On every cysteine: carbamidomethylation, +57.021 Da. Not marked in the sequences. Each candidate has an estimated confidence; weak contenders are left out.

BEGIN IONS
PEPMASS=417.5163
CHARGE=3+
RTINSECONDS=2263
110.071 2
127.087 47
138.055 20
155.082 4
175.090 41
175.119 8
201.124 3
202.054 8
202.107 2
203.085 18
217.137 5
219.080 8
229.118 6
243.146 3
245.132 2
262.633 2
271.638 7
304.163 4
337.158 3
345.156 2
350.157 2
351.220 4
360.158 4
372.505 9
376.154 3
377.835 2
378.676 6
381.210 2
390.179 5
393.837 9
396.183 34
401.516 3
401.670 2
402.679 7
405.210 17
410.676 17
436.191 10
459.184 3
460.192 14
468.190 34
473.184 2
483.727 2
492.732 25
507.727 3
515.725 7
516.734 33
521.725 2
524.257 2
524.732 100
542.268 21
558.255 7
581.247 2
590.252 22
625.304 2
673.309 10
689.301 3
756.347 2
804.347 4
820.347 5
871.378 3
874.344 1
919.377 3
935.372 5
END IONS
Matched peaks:
ion	m/z
imm. H	110.071
a2	175.090
y1	175.119
internal-LD-CO	201.124
b2	203.085
internal-ML-CO	217.137
internal-LD	229.118
internal-ML	245.132
y4-H2O²⁺	262.633
y4²⁺	271.638
y2	304.163
y5²⁺	337.158
y8³⁺	350.157
internal-MLD	360.158
internal-LDM(+15.99)	376.154
y6-CH4SO²⁺	378.676
y9³⁺	393.837
prec-CH4SO³⁺	396.183
y6-H2O²⁺	401.670
y3	405.210
y6²⁺	410.676
y7-CH4SO²⁺	436.191
y7-H2O²⁺	459.184
y7²⁺	468.190
y8-CH4SO²⁺	492.732
y8-H2O²⁺	515.725
y4-H2O	524.257
y8²⁺	524.732
y4	542.268
y9-CH4SO²⁺	558.255
y9-H2O²⁺	581.247
y9²⁺	590.252
y5	673.309
y6-CH4SO	756.347
y6	820.347
y7-CH4SO	871.378
y7	935.372
Peptide: AMLDM(+15.99)MHTER (60%) or AMLDMM(+15.99)HTER (20%) or AM(+15.99)LDMMHTER (15%)
The fragments leave the site open.
Organism: Homo sapiens
Measured neutral mass: 1249.527 Da

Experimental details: The sample material stems from Homo sapiens. Fragmentation was done with HCD.